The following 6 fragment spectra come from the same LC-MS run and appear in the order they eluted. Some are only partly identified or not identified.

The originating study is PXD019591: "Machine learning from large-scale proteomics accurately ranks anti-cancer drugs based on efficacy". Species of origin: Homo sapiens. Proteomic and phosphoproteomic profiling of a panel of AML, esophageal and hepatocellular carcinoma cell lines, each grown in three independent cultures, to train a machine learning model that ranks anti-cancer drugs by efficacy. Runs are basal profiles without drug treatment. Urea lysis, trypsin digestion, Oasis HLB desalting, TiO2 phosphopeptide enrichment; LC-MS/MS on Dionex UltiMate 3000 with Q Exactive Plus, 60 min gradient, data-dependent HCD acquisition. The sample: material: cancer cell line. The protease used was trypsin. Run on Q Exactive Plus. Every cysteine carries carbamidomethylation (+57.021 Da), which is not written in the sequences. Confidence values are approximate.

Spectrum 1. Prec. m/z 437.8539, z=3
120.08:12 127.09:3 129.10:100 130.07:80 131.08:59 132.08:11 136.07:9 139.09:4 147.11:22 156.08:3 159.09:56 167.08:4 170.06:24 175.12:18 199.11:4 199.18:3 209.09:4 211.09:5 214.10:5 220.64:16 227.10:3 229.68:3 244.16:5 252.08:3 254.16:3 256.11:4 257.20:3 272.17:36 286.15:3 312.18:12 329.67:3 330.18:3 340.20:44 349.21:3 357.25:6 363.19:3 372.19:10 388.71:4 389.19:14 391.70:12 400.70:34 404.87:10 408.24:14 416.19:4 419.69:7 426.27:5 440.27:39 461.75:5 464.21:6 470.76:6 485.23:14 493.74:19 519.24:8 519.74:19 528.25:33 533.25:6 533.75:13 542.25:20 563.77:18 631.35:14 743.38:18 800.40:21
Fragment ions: 129.10 = y1-H2O, 131.08 = a2, 440.27 = y3, 400.70 = y7^2+, 528.25 = y9-H3PO4^2+, 147.11 = y1, 800.40 = y7, 493.74 = y8^2+, 563.77 = y10-H3PO4^2+, 743.38 = y6, 220.64 = y3^2+, 485.23 = y8-NH3^2+, 391.70 = y7-H2O^2+, 372.19 = y6^2+, 363.19 = y6-H2O^2+
Peptide: SAS[Phospho]WGSTDHRK
Probability correct: 0.98

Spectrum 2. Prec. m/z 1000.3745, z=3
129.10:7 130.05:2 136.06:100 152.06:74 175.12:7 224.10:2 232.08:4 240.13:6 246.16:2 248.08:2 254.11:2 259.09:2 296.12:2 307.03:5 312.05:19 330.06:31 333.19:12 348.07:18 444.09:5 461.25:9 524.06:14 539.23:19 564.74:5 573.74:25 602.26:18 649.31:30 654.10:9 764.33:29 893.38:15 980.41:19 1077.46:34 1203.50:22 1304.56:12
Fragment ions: 1077.46 = y10, 649.31 = y6, 764.33 = y7, 573.74 = y11-H3PO4^2+, 1203.50 = y12-H3PO4, 539.23 = y10^2+, 980.41 = y9, 602.26 = y12-H3PO4^2+, 893.38 = y8, 1304.56 = y13-H3PO4, 333.19 = y3, 461.25 = y4, 175.12 = y1, 240.13 = b2-H2O, 246.16 = y2, 259.09 = int EE
Peptide: EKLQEEGGGS[Phospho]DEEETGS[Phospho]PSEDGMQSAR
Probability correct: 0.85

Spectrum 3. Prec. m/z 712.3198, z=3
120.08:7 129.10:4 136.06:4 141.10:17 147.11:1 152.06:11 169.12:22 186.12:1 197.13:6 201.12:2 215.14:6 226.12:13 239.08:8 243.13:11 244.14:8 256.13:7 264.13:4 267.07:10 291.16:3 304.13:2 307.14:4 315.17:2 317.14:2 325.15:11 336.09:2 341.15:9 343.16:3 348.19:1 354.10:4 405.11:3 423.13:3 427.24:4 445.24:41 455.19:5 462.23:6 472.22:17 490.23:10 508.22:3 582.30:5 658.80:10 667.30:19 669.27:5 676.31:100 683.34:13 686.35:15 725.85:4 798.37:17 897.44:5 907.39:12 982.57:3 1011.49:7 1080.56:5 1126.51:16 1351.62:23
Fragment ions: 676.31 = y13^2+, 445.24 = y5, 1351.62 = y13, 667.30 = y13-H2O^2+, 798.37 = y8, 1126.51 = y11, 686.35 = b7-H3PO4, 683.34 = y7, 226.12 = int PQ, 490.23 = b5-H3PO4, 267.07 = b2, 341.15 = int PQD, 239.08 = a2, 1011.49 = y10, 256.13 = b3-H3PO4, 120.08 = imm. F, 197.13 = int PV, 897.44 = y9, 582.30 = y6, 455.19 = int PQDN, 354.10 = b3, 129.10 = y1-H2O, 725.85 = y14^2+, 291.16 = y3, 423.13 = b4-H2O, 343.16 = b4-H3PO4, 336.09 = b3-H2O, 348.19 = y4, 147.11 = y1, 186.12 = y2-H2O
Peptide: S[Phospho]VSSFPVPQDNVDTHPGSGK
Probability correct: 0.95

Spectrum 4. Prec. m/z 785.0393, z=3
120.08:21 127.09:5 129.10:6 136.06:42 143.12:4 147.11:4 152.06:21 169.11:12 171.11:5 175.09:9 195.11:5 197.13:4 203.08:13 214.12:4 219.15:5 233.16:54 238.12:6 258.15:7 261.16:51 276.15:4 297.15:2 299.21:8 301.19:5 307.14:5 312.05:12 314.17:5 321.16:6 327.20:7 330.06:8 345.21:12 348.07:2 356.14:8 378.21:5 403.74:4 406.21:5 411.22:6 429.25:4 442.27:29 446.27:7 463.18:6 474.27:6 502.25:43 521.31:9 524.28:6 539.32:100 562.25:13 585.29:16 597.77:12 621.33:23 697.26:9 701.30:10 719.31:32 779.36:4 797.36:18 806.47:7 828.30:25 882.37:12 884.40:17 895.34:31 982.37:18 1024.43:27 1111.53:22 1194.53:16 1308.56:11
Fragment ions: 539.32 = y5, 261.16 = y5-H2O^2+, 442.27 = y4, 1024.43 = b9, 828.30 = b7, 1111.53 = y21^2+, 1194.53 = b11, 345.21 = y3, 697.26 = int PDEPEE, 521.31 = y5-H2O, 356.14 = int EPE, 258.15 = int AVS, 806.47 = y8, 327.20 = y3-H2O, 129.10 = y1-H2O, 147.11 = y1, 403.74 = y8^2+, 779.36 = p-NH3^3+
Peptide: MPDEPEEPVVAVSS[Phospho]PAVPPPTK
Probability correct: 0.50
Alternative assignments: MPDEPEEPVVAVS[Phospho]SPAVPPPTK - 0.40
Positional isomers that this scan does not fully resolve.

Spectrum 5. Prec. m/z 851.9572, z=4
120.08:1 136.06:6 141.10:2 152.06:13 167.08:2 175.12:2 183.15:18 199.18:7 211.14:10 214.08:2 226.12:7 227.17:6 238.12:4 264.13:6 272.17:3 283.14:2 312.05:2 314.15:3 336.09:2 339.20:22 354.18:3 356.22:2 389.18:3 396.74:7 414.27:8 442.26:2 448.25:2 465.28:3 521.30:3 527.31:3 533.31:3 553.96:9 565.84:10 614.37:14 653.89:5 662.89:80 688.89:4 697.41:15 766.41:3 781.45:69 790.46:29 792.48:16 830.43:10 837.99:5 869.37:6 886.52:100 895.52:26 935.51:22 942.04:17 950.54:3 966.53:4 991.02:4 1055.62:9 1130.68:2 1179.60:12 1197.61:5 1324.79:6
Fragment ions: 886.52 = y17-H3PO4^2+, 662.89 = y12^2+, 781.45 = y15-H3PO4^2+, 935.51 = y17^2+, 339.20 = int PLQ, 183.15 = int PL-CO, 792.48 = y7, 697.41 = y13-H3PO4^2+, 614.37 = y11^2+, 1179.60 = b12-H2O, 211.14 = int PL, 830.43 = y15^2+, 565.84 = y10^2+, 1055.62 = y20-H3PO4^2+, 553.96 = y15^3+, 199.18 = a2, 396.74 = y7^2+, 226.12 = int PQ, 1324.79 = y12, 227.17 = b2, 1197.61 = b12, 837.99 = y16-H3PO4^2+, 991.02 = y18-NH3^2+, 966.53 = b9, 766.41 = b7, 272.17 = y2, 950.54 = y18-H3PO4^2+, 354.18 = int PQQ, 533.31 = int PPPQI, 175.12 = y1, 442.26 = y12^3+, 336.09 = int PAS[Phospho], 1130.68 = y10, 356.22 = b3, 283.14 = int GPQ
Peptide: ILEGPQQSLSGSPLQPIPAS[Phospho]PPPQIPPGLRPR
Probability correct: 0.99

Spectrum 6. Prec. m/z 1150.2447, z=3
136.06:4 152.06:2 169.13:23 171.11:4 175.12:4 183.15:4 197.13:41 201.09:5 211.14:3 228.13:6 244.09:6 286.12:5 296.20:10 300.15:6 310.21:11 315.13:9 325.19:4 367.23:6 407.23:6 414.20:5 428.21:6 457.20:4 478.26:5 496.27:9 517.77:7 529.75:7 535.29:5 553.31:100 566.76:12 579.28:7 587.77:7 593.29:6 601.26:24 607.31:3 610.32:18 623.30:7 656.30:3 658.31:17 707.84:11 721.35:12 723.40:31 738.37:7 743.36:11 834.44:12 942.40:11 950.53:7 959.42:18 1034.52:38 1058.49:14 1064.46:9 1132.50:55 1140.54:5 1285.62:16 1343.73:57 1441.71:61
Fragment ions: 553.31 = y5, 1441.71 = y13, 1343.73 = y13-H3PO4, 1132.50 = y10, 197.13 = int PV, 1034.52 = y10-H3PO4, 169.13 = int PV-CO, 959.42 = b9, 610.32 = int PVVAEN, 1285.62 = b12, 1058.49 = b10, 721.35 = y13^2+, 566.76 = y10^2+, 310.21 = int IPV, 942.40 = b9-NH3, 296.20 = int PVV, 315.13 = int AEN, 496.27 = int PVVAE, 623.30 = y11^2+, 517.77 = y10-H3PO4^2+, 428.21 = int AENI, 244.09 = int NE, 228.13 = int VQ, 300.15 = int VAE, 367.23 = int PVVA, 201.09 = int AE, 1140.54 = b11-NH3, 286.12 = b3-H2O, 535.29 = y5-H2O, 414.20 = int VAEN, 325.19 = int VQP, 183.15 = int IP-CO, 171.11 = int VA, 457.20 = int NENV, 175.12 = y1, 211.14 = int IP
Peptide: ATMAQNENVVVQPVVAENIPVIPLSDS[Phospho]PPPSR
Probability correct: 0.70
Alternative assignments: ATMAQNENVVVQPVVAENIPVIPLS[Phospho]DSPPPSR - 0.20
Positional isomers that this scan does not fully resolve.